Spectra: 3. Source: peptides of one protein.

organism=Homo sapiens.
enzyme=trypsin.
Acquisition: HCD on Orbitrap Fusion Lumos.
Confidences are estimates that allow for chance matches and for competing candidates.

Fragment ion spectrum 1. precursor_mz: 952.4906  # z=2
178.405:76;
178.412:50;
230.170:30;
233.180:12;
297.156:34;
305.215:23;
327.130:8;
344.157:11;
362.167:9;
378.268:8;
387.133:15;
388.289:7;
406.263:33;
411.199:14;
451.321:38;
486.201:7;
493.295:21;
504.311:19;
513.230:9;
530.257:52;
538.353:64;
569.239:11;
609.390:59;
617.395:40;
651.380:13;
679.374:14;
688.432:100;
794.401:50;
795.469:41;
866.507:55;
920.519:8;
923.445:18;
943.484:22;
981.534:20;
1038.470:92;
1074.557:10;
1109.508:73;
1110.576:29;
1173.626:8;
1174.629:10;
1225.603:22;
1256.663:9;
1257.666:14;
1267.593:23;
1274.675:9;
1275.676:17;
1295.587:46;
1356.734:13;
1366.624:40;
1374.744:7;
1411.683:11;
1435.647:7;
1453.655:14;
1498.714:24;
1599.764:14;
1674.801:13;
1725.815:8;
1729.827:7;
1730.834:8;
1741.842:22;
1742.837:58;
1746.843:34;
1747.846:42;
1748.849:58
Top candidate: [+304.2071]-TSWDEDAWASK[+304.2071], very high
Annotation: intact tag 305.215, a1 378.268, b1 406.263, y1 451.321, b2 493.295, y2 538.353, y3 609.390, a3 651.380, b3 679.374, b4 794.401, y4 795.469, y5 866.507, b5 923.445, parent-H2O(2+) 943.484, y6 981.534, b6 1038.470, b7 1109.508, y7 1110.576, y8 1225.603, a8 1267.593, b8 1295.587, b9 1366.624, y9 1411.683, b10-H2O 1435.647, b10 1453.655, y10 1498.714

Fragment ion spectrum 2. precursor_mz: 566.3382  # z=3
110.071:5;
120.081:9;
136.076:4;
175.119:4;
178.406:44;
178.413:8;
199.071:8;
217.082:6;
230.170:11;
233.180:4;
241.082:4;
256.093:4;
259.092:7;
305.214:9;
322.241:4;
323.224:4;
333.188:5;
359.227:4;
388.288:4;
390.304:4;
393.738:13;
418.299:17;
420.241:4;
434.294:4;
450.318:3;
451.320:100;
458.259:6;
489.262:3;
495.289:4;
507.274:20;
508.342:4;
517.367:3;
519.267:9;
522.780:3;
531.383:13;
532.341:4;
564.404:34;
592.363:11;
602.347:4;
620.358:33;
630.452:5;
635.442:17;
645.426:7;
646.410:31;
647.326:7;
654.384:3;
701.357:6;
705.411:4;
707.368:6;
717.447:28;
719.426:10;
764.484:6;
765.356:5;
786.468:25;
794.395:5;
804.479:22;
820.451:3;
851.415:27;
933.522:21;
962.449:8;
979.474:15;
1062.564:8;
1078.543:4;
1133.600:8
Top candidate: [+304.2071]-LLDASEEAIK[+304.2071], very high
Annotation: internal SE-H2O 199.071, internal SE 217.082, internal EE-H2O 241.082, internal EE 259.092, intact tag 305.214, a1 390.304, b1 418.299, y1-NH3 434.294, y1 451.320, b2 531.383, y2 564.404, y3 635.442, b3 646.410, b4 717.447, y4 764.484, b5-H2O 786.468, b5 804.479, b6 933.522, b7 1062.564, b8 1133.600

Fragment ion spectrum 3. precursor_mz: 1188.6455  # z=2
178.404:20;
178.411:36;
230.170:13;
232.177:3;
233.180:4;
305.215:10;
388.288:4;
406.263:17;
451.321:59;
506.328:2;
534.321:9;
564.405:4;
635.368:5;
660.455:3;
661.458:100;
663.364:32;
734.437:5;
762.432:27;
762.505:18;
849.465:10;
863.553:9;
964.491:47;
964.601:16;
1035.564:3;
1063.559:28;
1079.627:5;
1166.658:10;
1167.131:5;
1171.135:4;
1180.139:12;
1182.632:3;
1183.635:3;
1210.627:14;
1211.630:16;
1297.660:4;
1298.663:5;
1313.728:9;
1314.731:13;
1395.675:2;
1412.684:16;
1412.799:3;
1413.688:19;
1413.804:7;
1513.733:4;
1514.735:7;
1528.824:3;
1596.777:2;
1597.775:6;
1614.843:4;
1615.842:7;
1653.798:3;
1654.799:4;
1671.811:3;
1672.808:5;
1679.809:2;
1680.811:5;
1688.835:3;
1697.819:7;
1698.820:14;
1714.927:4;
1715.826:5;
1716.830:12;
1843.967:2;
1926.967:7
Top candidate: [+304.2071]-TQEVSDVFSDTTTPIK[+304.2071], very high
Annotation: intact tag 305.215, b1 406.263, y1 451.321, a2 506.328, b2 534.321, y2 564.405, a3 635.368, y3 661.458, b3 663.364, a4 734.437, b4 762.432, y4 762.505, b5 849.465, y5 863.553, b6 964.491, y6 964.601, a7 1035.564, b7 1063.559, y7 1079.627, y8 1166.658, parent-NH3(2+) 1180.139, a8 1182.632, a8 isotope 1183.635, b8 1210.627, b8 isotope 1211.630, b9 1297.660, b9 isotope 1298.663, y9 1313.728, y9 isotope 1314.731, b10 1412.684, y10 1412.799, b10 isotope 1413.688, b11 1513.733, b11 isotope 1514.735, b12-H2O 1596.777, y12 1614.843, y12 isotope 1615.842, b13-H2O 1697.819, b13 1715.826

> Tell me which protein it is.
Vinculin (VCL, P18206).

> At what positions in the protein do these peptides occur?
TSWDEDAWASK (251-261), TQEVSDVFSDTTTPIK (592-607), LLDASEEAIK (722-731).

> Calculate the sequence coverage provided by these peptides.
Out of 1134 residues, 37; that is 3%.